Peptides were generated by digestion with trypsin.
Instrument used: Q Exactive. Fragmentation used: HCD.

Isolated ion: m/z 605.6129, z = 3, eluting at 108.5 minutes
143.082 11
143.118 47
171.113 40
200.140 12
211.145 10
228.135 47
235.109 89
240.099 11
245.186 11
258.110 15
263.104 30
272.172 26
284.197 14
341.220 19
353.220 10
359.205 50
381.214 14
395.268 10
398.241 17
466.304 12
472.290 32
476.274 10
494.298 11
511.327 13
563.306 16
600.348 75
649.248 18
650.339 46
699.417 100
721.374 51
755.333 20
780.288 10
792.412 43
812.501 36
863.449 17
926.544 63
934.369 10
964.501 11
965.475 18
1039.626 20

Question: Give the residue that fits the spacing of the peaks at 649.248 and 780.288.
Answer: Observed 131.040, residue mass 131.040, matched to methionine (M).

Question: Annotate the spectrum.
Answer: {"y4": 476.274, "y5": 563.306, "y6": 650.339, "y7": 721.374, "y8": 792.412, "y9": 863.449, "y10": 964.501, "b2": 263.104, "b5": 649.248, "b6": 780.288, "b8-H2O": 934.369, "a2": 235.109}

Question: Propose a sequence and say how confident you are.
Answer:
1) DFEQEMATAAASSSLEK [0.99]

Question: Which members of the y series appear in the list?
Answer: y4, y5, y6, y7, y8, y9 and y10.